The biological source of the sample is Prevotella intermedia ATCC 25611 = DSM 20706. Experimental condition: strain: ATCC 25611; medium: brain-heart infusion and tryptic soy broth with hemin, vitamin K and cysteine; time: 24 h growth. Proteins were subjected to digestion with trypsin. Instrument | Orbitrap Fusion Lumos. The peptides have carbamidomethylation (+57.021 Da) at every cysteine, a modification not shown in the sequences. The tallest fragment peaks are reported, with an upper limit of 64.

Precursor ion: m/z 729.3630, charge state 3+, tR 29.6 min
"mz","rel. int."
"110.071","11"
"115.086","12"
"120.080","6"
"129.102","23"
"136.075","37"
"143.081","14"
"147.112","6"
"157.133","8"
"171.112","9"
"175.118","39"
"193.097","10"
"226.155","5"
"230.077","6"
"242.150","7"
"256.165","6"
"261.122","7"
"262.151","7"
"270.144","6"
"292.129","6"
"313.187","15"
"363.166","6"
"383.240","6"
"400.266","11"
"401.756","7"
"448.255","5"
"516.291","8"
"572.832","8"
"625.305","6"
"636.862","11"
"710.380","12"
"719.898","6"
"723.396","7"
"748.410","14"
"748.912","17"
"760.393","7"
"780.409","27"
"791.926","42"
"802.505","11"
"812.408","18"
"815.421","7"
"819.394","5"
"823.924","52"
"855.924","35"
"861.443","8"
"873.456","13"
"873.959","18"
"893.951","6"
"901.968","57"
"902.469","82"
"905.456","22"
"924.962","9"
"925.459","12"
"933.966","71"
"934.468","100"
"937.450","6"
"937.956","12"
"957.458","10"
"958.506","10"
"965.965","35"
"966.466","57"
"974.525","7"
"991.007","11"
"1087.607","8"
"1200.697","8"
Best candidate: AAIGYSGM[Oxidation]M[Oxidation]QLNDRFVPKR
Match confidence: 0.99
Modifications: oxidation on M8 and oxidation on M9
Monoisotopic mass: 2185.0772 Da
Precursor mass error: -4.6 ppm
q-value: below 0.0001
Measured neutral mass: 2185.067 Da
Peaks accounted for:
| m/z | ion |
|---|---|
| 175.118 | y1 |
| 400.266 | y3 |
| 802.505 | y6 |
| 401.756 | y6^2 |
| 516.291 | y8^2 |
| 572.832 | y9^2 |
| 636.862 | y10^2 |
| 710.380 | y11^2 |
| 812.408 | y13^2 |
| 855.924 | y14^2 |
| 937.450 | y15^2 |
| 965.965 | y16^2 |
| 143.081 | b2 |
| 256.165 | b3 |
| 313.187 | b4 |
| 383.240 | y3-NH3 |
| 780.409 | y13-CH4SO^2 |
| 823.924 | y14-CH4SO^2 |
| 905.456 | y15-CH4SO^2 |
| 933.966 | y16-CH4SO^2 |
| 957.458 | y16-NH3^2 |
| 115.086 | a2 |
| 242.150 | internal-AIG |
| 120.080 | imm F |
| 136.075 | imm Y |
| 934.468 | y16-CH4SO^2 iso1 |
| 937.956 | y15^2 iso1 |
| 966.466 | y16^2 iso1 |